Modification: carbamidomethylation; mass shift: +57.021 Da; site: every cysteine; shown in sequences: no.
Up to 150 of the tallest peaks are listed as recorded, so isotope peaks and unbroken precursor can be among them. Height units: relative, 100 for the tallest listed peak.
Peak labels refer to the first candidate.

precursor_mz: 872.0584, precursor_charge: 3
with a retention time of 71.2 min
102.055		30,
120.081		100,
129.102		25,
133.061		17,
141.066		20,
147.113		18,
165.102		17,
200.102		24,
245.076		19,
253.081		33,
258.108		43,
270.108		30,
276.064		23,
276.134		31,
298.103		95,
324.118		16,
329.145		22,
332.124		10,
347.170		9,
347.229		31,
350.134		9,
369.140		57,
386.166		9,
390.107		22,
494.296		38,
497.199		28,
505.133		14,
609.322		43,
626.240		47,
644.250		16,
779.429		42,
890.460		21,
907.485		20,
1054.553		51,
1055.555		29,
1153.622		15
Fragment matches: 147.11: y1 +K, 347.23: y3 +SL, 494.30: y4 +F, 609.32: y5 +D, 779.43: y7 +AV, 907.49: y8 +Q, 1054.55: y9 +F, 1153.62: y10 +V, 644.25: b6, 129.10: y1-H2O, 890.46: y8-NH3, 298.10: b3-H2O, 369.14: b4-H2O, 497.20: b5-H2O, 626.24: b6-H2O, 200.10: AQ internal, 245.08: DE internal, 258.11: QE internal, 276.06: DC internal, 276.13: FQ internal, 329.15: EAQ internal, 332.12: DFS-H2O internal, 347.17: FQA internal, 350.13: DFS internal, 390.11: DCN internal, 505.13: DCND internal, 102.06: imm E, 120.08: imm F, 1055.56: y9 13C
Proposed peptide: GEEAQEIDCNDEAVFQAVDFSLK
Chance of being right: 75%
Other candidates: EGEAQEIDCNDEAVFQAVDFSLK, probability 15%
Two adjacent residues could be the other way round.

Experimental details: The origin of the sample is Mus musculus. Sample details: strain: CD1; material: plasma; extract: heparin-bound fraction; health: normal pancreas. The sample was digested using trypsin. These spectra were measured on Q Exactive.